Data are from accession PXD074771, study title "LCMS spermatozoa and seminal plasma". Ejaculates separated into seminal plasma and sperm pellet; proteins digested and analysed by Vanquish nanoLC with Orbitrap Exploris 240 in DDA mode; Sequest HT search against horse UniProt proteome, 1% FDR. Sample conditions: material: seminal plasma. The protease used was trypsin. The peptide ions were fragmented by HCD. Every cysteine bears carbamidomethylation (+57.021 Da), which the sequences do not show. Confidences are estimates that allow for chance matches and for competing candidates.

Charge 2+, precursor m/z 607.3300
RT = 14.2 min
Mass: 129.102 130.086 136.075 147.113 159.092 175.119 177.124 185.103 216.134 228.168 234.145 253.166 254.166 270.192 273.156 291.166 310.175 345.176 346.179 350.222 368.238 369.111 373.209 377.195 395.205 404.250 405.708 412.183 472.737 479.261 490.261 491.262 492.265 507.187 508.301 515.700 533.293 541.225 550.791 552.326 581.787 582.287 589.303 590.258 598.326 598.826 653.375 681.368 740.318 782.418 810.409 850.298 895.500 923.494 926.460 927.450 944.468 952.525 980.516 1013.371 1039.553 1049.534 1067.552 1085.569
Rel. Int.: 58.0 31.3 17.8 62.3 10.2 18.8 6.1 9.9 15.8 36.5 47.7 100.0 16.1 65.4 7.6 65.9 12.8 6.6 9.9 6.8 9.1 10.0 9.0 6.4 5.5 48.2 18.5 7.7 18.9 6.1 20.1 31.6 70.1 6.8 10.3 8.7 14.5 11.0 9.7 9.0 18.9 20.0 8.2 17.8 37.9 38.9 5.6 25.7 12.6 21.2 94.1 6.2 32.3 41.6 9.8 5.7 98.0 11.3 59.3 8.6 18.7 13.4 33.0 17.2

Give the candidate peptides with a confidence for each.
IRPGQEELGSK (0.99)

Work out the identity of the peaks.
{"253.166": "b2-NH3", "944.468": "y9", "810.409": "b7", "291.166": "y3", "270.192": "b2", "147.113": "y1", "980.516": "b9", "129.102": "y1-H2O", "404.250": "y4", "234.145": "y2", "923.494": "b8", "598.826": "precursor-H2O++ isotope", "598.326": "precursor-H2O++", "1067.552": "b10", "895.500": "a8", "130.086": "y1-NH3", "681.368": "b6", "782.418": "a7", "472.737": "y9++", "1039.553": "a10", "405.708": "b7++", "216.134": "y2-H2O", "533.293": "y5", "1049.534": "b10-H2O", "952.525": "a9", "541.225": "int(PGQEE)", "926.460": "y9-H2O", "550.791": "y10++", "552.326": "b5", "412.183": "int(PGQE)", "273.156": "y3-H2O", "350.222": "b3-NH3", "927.450": "y9-NH3", "653.375": "a6"}

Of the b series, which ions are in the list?
b2, b5, b6, b7, b8, b9 and b10.

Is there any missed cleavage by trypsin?
There are none.

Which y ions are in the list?
y1, y2, y3, y4, y5, y9 and y10.